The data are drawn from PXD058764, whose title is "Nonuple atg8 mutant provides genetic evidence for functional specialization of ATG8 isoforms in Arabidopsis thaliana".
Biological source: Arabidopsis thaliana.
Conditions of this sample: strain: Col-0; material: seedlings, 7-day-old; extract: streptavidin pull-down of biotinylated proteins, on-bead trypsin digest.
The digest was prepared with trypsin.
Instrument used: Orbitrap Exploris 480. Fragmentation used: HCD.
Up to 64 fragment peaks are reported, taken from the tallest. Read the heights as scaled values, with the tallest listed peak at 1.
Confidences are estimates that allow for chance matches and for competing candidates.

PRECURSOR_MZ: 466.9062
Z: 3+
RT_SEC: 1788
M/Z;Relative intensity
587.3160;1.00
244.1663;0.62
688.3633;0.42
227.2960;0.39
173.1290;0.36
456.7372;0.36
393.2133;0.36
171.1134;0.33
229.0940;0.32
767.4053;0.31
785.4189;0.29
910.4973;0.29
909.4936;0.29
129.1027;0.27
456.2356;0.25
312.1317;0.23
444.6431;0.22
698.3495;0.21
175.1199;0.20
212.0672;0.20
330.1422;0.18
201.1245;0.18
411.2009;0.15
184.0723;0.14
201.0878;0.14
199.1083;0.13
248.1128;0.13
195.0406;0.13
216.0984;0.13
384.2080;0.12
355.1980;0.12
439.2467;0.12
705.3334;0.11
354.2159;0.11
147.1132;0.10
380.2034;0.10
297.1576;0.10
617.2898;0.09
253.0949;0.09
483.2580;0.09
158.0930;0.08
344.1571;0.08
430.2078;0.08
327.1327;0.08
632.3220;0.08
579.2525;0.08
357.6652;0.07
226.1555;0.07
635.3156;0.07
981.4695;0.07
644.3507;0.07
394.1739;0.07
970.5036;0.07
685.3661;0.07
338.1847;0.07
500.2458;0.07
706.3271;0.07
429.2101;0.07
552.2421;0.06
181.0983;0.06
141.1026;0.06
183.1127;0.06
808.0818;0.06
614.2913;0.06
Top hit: NNTVANPTSQQPK
Probability: 0.99
Calculated mass: 1397.6899 Da; Explained intensity: 59%; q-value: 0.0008
Fragment annotation: 129.1027 y1-H2O | 147.1132 y1 | 171.1134 internal-VA | 173.1290 internal-TV-CO | 181.0983 internal-PT-H2O | 183.1127 internal-TV-H2O | 199.1083 internal-PT | 201.1245 internal-TV | 212.0672 b2-NH3 | 216.0984 internal-NT | 226.1555 y2-H2O | 229.0940 b2 | 244.1663 y2 | 312.1317 b3-H2O | 330.1422 b3 | 344.1571 internal-SQQ | 354.2159 y3-H2O | 355.1980 y3-NH3 | 384.2080 y7-H2O 2+ | 393.2133 y7 2+ | 411.2009 b4-H2O | 429.2101 b4 | 483.2580 y4-NH3 | 500.2458 b5 | 587.3160 y5 | 614.2913 b6 | 688.3633 y6 | 767.4053 y7-H2O | 785.4189 y7 | 970.5036 y9